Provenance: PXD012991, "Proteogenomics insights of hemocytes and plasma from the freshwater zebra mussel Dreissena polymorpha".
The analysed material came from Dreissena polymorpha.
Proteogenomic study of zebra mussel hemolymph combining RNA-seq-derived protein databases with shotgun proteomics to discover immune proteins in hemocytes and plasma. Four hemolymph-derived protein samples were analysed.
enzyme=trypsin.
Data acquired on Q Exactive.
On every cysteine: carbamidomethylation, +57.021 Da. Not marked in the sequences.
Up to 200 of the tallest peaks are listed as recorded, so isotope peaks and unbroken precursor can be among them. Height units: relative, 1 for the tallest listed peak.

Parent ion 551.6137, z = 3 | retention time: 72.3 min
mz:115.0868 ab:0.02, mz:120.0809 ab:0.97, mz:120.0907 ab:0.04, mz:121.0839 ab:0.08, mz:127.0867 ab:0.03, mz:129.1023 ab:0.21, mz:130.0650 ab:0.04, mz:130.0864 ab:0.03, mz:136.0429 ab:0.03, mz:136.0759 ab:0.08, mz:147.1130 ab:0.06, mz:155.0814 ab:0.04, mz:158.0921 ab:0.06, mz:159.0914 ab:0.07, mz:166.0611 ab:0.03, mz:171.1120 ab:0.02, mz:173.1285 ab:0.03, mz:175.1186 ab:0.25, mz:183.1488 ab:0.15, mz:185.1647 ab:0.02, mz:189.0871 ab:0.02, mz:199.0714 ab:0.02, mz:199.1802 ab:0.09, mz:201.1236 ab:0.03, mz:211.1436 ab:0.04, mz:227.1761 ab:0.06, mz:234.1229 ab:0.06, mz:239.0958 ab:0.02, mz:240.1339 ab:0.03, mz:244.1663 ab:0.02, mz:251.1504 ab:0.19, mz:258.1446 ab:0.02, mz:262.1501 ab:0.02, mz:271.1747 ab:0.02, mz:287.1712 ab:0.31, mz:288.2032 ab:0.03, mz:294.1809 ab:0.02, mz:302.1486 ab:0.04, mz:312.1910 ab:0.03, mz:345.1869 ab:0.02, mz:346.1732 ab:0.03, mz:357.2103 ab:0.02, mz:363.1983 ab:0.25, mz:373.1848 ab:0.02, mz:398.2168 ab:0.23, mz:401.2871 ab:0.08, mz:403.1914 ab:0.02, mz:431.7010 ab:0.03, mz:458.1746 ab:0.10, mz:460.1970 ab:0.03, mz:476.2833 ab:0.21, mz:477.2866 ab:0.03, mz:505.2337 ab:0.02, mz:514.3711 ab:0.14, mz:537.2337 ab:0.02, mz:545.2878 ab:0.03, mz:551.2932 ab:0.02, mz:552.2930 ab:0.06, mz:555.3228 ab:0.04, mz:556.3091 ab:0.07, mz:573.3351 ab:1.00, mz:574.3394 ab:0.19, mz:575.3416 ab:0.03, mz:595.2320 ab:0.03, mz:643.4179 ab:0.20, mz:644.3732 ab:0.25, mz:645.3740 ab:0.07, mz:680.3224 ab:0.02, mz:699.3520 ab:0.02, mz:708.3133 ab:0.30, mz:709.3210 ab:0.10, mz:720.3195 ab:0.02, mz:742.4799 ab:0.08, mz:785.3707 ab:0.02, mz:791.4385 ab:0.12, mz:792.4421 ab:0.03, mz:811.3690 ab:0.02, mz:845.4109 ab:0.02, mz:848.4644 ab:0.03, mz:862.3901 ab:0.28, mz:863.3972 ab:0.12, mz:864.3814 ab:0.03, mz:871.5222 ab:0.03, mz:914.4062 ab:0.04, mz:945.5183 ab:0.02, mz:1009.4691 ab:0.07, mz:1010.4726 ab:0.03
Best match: LHFFM[Oxidation]PGYAPLTSR
Conf.: almost certain, 99%
Modifications: oxidation on M5; Precursor error: +0.7 ppm; Intensity explained: 61%; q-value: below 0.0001; From protein: Tubulin beta chain (DPMN_043567, A0A9D4HZR8); Protein positions: 191-204; Organism: Dreissena polymorpha; Order taken from the database: L1-H2, M5-Y8
Annotation: 175.1186 y1, 262.1501 y2, 363.1983 y3, 476.2833 y4, 573.3351 y5, 287.1712 y5++, 644.3732 y6, 251.1504 b2, 398.2168 b3, 545.2878 b4, 1009.4691 b8, 505.2337 b8++, 158.0921 y1-NH3, 345.1869 y3-H2O, 346.1732 y3-NH3, 555.3228 y5-H2O, 556.3091 y5-NH3, 127.0867 int. PG-CO, 155.0814 int. PG, 183.1488 int. PL-CO, 189.0871 int. TS, 211.1436 int. PL, 294.1809 int. PLT-H2O, 312.1910 int. PLT, 120.0809 Imm-F, 136.0759 Imm-Y, 121.0839 Imm-F isotope, 477.2866 y4 isotope, 574.3394 y5 isotope, 575.3416 y5 2nd isotope, 645.3740 y6 isotope, 1010.4726 b8 isotope